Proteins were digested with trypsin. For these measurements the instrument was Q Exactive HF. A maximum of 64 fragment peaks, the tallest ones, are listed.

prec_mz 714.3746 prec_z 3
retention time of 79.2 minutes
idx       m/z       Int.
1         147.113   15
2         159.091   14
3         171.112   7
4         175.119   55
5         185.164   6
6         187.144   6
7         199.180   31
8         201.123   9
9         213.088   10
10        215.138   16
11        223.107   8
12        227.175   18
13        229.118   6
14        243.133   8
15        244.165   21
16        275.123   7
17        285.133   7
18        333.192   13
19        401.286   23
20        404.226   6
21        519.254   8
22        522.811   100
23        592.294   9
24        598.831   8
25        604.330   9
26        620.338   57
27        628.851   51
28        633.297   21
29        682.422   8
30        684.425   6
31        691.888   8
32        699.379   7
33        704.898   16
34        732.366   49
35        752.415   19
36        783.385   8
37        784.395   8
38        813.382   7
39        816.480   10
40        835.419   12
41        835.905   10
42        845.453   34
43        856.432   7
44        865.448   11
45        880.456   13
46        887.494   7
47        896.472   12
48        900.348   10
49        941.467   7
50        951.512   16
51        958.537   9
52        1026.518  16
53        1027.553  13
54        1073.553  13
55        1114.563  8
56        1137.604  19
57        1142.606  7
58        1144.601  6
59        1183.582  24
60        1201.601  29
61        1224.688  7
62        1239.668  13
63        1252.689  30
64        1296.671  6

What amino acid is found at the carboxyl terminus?
That is lysine (K).

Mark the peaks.
147.113: y(1); 333.192: y(2); 404.226: y(3); 519.254: y(4); 633.297: y(5); 732.366: y(6); 845.453: y(7); 958.537: y(8); 1073.553: y(9); 1144.601: y(10); 243.133: b(2); 783.385: b(7); 896.472: b(8); 1183.582: b(11); 592.294: b(11)^2; 1296.671: b(12); 215.138: a(2); 159.091: W immonium

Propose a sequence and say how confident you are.
IEKPEADLTADLLVNDAWK - 0.99

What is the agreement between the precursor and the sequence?
Referenced to the computed m/z of 714.3757, the error is -1.5 ppm.

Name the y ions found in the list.
y1, y2, y3, y4, y5, y6, y7, y8, y9 and y10.